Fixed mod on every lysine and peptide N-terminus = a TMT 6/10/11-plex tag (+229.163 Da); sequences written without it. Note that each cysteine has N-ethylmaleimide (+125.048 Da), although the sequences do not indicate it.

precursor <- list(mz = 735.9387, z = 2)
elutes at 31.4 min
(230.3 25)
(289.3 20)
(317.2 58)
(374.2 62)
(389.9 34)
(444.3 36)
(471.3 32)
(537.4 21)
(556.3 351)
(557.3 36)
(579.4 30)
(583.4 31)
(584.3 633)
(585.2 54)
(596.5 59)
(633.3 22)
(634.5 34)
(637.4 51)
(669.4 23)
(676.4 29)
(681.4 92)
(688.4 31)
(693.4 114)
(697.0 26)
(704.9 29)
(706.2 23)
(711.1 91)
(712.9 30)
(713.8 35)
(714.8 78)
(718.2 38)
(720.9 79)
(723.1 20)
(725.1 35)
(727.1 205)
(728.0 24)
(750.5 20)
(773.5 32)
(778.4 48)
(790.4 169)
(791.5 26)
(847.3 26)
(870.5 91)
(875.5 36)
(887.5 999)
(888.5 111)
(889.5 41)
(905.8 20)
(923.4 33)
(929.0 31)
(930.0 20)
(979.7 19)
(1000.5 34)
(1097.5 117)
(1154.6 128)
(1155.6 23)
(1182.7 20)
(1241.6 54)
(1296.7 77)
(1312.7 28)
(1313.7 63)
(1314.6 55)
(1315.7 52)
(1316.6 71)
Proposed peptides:
- SGPLPPPPPINR [0.99]
Calculated mass: 1469.8557 Da | Error: +4.8 ppm | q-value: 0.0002 | Stretches of unproven order: P8-I10
Fragment matches:
(230.3 25) n/a
(289.3 20) n/a
(317.2 58) b1
(374.2 62) b2
(389.9 34) n/a
(444.3 36) y8(2+)
(471.3 32) b3
(537.4 21) n/a
(556.3 351) a4
(557.3 36) n/a
(579.4 30) n/a
(583.4 31) n/a
(584.3 633) b4
(585.2 54) b4 iso1
(596.5 59) y5
(633.3 22) n/a
(634.5 34) n/a
(637.4 51) n/a
(669.4 23) n/a
(676.4 29) y6-17
(681.4 92) b5
(688.4 31) n/a
(693.4 114) y6
(697.0 26) n/a
(704.9 29) n/a
(706.2 23) n/a
(711.1 91) n/a
(712.9 30) n/a
(713.8 35) n/a
(714.8 78) n/a
(718.2 38) n/a
(720.9 79) n/a
(723.1 20) n/a
(725.1 35) n/a
(727.1 205) precursor-18(2+)
(728.0 24) n/a
(750.5 20) a6
(773.5 32) y7-17
(778.4 48) b6
(790.4 169) y7
(791.5 26) y7 iso1
(847.3 26) n/a
(870.5 91) y8-17
(875.5 36) b7
(887.5 999) y8
(888.5 111) y8 iso1
(889.5 41) n/a
(905.8 20) n/a
(923.4 33) n/a
(929.0 31) n/a
(930.0 20) n/a
(979.7 19) n/a
(1000.5 34) y9
(1097.5 117) y10
(1154.6 128) y11
(1155.6 23) y11 iso1
(1182.7 20) b10
(1241.6 54) n/a
(1296.7 77) b11
(1312.7 28) n/a
(1313.7 63) n/a
(1314.6 55) n/a
(1315.7 52) n/a
(1316.6 71) n/a

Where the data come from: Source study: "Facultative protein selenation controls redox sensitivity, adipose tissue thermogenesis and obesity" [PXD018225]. Sample origin: Mus musculus. Enzyme used for proteolysis: trypsin. For these measurements the instrument was LTQ Orbitrap Velos and fragmentation was done by CID. Low-resolution MS/MS; allow 0.5 m/z on fragment masses.